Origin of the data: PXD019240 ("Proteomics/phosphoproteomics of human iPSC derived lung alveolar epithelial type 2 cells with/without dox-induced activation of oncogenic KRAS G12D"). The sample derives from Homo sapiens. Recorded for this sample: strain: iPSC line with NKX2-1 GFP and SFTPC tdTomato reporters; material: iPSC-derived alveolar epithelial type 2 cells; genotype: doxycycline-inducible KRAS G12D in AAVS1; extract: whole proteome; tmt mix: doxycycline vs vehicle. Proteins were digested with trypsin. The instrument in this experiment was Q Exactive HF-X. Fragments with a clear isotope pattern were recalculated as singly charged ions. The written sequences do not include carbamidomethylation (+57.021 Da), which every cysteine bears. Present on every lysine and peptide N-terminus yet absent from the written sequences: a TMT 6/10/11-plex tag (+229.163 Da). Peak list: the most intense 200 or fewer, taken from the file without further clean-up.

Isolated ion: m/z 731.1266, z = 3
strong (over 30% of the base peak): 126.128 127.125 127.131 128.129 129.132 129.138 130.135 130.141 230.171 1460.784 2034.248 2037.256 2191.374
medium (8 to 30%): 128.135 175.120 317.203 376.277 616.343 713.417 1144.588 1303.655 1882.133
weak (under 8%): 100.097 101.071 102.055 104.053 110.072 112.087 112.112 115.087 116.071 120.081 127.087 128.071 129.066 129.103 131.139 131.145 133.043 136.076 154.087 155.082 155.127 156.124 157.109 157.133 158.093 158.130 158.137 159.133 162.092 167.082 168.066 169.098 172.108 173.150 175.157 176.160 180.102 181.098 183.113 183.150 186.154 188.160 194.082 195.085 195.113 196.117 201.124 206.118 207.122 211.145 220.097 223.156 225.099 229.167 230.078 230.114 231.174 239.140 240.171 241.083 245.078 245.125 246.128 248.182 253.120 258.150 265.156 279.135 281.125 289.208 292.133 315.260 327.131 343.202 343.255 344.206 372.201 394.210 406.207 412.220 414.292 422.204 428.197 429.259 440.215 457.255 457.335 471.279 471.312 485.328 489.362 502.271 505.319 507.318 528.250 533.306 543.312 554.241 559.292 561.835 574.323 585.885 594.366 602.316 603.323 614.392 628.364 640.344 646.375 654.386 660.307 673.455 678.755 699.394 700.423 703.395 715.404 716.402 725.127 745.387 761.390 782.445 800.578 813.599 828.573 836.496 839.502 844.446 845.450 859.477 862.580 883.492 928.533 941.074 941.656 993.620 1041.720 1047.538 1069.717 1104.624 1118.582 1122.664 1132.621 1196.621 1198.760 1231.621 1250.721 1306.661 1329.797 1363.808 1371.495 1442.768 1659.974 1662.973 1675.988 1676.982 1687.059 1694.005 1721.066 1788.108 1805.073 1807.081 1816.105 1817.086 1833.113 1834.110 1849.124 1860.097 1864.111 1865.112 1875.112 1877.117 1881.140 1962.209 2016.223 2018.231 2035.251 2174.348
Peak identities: 376.277 y1, 505.319 y2, 862.580 y3, 993.620 y4, 1122.664 y5, 561.835 y5²⁺, 1250.721 y6, 1363.808 y7, 1721.066 y8, 1849.124 y9, 343.255 b1, 471.312 b2, 828.573 b3, 941.656 b4, 1069.717 b5, 1198.760 b6, 1329.797 b7, 1687.059 b8, 1816.105 b9, 315.260 a1, 800.578 a3, 1041.720 a5, 1788.108 a9, 725.127 p-H2O³⁺, 2191.374 p, 101.071 Q immonium, 102.055 E immonium, 104.053 M immonium, 230.171 whole tag, 126.128 reporter ion, 127.125 reporter ion, 127.131 reporter ion, 128.129 reporter ion, 128.135 reporter ion, 129.132 reporter ion, 129.138 reporter ion, 130.135 reporter ion, 130.141 reporter ion, 131.139 reporter ion, 131.145 reporter ion, 231.174 whole tag 13C
Ranked matches: {"LQKLQEMKEK": "probable, 90%"}
Mods: only the fixed ones
Calculated monoisotopic mass: 2190.3581 Da
Error: -0.1 ppm
Share of listed intensity explained: 60%
Bonds covered: 9 of 9
Protein match: Structural maintenance of chromosomes protein 2 (SMC2, O95347)
Organism: Homo sapiens
Neutral mass: 2190.358 Da
Residues the ladder does not order: none